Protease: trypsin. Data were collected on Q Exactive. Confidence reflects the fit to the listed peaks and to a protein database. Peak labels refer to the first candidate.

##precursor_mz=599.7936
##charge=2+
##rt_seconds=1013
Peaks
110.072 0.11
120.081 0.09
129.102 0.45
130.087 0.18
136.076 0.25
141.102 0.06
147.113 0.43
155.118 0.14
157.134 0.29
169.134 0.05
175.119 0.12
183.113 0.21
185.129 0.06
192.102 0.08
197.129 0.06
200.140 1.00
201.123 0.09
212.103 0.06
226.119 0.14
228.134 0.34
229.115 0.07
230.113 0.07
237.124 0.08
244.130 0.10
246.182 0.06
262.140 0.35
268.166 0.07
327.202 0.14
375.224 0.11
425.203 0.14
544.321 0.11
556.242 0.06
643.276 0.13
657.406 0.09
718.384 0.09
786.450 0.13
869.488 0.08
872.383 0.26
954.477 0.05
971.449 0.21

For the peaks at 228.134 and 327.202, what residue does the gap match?
The gap comes to 99.068. The residue that fits is valine (V), residue mass 99.068.

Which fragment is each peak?
m/z 147.11: y1 +K
m/z 262.14: y2 +D
m/z 425.20: y3 +Y
m/z 556.24: y4 +M
m/z 643.28: y5 +S
m/z 872.38: y7 +TQ
m/z 971.45: y8 +V
m/z 228.13: b2 +NL
m/z 327.20: b3 +V
m/z 129.10: y1-H2O
m/z 130.09: y1-NH3
m/z 244.13: y2-H2O
m/z 200.14: a2
m/z 183.11: int VT-H2O
m/z 201.12: int VT
m/z 212.10: int TQ-H2O
m/z 230.11: int TQ
m/z 136.08: Y immonium

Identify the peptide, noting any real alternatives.
NLVTQSMYDK
Confidence in the match: almost certain, 99%

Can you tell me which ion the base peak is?
Assignment for m/z 200.140: a2, i.e. the first 2 residues (NL), charge 1+, minus CO.

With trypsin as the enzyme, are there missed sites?
Zero missed sites.